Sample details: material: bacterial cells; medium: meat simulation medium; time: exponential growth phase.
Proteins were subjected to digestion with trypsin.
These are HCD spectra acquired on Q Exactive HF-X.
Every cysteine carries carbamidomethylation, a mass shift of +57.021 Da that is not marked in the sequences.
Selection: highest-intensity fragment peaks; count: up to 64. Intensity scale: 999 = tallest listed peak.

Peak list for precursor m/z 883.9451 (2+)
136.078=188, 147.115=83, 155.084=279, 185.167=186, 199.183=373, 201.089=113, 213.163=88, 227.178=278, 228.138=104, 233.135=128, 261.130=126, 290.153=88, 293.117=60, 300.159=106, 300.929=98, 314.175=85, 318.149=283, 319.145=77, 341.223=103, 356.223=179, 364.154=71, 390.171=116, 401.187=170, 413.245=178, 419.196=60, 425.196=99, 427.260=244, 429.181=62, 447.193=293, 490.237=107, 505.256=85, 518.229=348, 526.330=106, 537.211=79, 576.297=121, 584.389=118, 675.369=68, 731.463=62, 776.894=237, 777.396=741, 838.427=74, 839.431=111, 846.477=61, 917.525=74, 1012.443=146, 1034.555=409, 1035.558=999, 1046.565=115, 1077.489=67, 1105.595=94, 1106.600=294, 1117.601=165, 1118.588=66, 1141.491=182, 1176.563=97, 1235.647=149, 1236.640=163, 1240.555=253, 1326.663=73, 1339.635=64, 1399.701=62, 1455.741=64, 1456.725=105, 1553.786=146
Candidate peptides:
- M[+15.9949]LEM[+15.9949]LAEADFPIAGVK (prob. 90%)
Mods: oxidation on M1 and oxidation on M4
Elemental formula: C78H127N17O25S2
Calculated monoisotopic mass: 1765.8630 Da
Explained intensity: 10%
Bonds covered: 9 of 15
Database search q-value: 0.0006
Measured neutral mass: 1765.876 Da
Stretches of unproven order: M1-L2, D9-F10, P11-V15
Annotation: y11 1117.601 | a2 233.135 | b2 261.130 | y6 584.389 | b3 390.171 | y10 1046.565 | y1 147.115 | b4 537.211 | y9 917.525 | y8 846.477
Further peaks fit a co-eluting peptide: LIEAVVETDEELMM[+15.9949]K, 2+, precursor 883.44. Ions: b2 227.178 | b3 356.223 | y3 425.196 | b4 427.260 | b5 526.330 | y8 1012.443 | y9 1141.491 | y10 1240.555 | y11 1339.635